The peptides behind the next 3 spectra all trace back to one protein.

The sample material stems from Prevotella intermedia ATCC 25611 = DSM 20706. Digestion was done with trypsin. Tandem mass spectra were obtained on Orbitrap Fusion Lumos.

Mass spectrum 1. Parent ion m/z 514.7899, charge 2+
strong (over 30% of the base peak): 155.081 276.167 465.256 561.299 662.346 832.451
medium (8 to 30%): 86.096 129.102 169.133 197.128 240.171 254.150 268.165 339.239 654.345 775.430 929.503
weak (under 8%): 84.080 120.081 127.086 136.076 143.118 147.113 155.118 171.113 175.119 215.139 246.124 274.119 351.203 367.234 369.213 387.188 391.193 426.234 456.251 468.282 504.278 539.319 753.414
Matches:
1. VPGITGIDTR - very high, 99%
Matched peaks:
86.096  imm(L/I)
127.086  internal PG-CO
143.118  internal GI-CO
155.081  internal PG
169.133  a2
171.113  internal GI
175.119  y1
197.128  b2
215.139  internal IT
254.150  b3
268.165  internal PGI
276.167  y2
339.239  a4
367.234  b4
369.213  internal PGIT
387.188  internal TGID
391.193  y3
426.234  internal PGITG
456.251  y9-H2O(2+)
465.256  y9(2+)
468.282  b5
504.278  y4
539.319  internal PGITGI
561.299  y5
662.346  y6
753.414  b8
775.430  y7
832.451  y8
929.503  y9

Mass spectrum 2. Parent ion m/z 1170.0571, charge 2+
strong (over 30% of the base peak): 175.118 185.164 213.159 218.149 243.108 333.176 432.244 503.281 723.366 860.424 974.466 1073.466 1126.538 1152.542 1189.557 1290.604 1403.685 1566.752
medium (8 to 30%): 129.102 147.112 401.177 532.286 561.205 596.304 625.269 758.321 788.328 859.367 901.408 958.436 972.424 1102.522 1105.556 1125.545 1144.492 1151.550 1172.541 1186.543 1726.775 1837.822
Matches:
1. LVGTNQC[+57.0215]YITSQNHGYAVDAK - very high, 99%
Matched peaks:
129.102  y1-H2O
147.112  y1
185.164  a2
213.159  b2
218.149  y2
243.108  internal NQ
333.176  y3
401.177  internal GTNQ
432.244  y4
503.281  y5
596.304  b6-NH3
723.366  y7
860.424  y8
974.466  y9
1102.522  y10
1172.541  y11-NH3
1189.557  y11
1290.604  y12
1403.685  y13
1566.752  y14
1726.775  y15
1837.822  y16-NH3

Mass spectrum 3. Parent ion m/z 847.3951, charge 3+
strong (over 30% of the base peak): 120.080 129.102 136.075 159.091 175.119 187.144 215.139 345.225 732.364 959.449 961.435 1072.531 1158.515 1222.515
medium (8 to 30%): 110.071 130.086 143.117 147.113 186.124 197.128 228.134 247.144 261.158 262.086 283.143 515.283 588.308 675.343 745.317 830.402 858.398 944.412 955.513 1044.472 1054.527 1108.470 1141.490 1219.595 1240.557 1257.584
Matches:
1. TLGKDWEELFVNM[+15.9949]NDGSNEGIR - very high, 99%
Matched peaks:
120.080  imm(F)
159.091  imm(W)
175.119  y1
186.124  internal GK
187.144  a2
197.128  b2-H2O
215.139  b2
247.144  internal FV
261.158  internal LF
262.086  internal NM[+15.9949]
345.225  y3
515.283  b5
588.308  y5
675.343  y6
732.364  y7
830.402  b7
944.412  y9-NH3
959.449  b8
961.435  y9
1044.472  y10-CH4SO
1054.527  b9-H2O
1072.531  b9
1108.470  y10
1158.515  y11-CH4SO
1219.595  b10
1222.515  y11
1257.584  y12-CH4SO

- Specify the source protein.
  Carbamoyl phosphate synthase small chain (carA, A0A2D3LLD8).

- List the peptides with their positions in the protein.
  VPGITGIDTR (115-124), LVGTNQCYITSQNHGYAVDAK (282-302), TLGKDWEELFVNMNDGSNEGIR (303-324).

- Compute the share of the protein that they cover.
  15% (53 of 358 residues).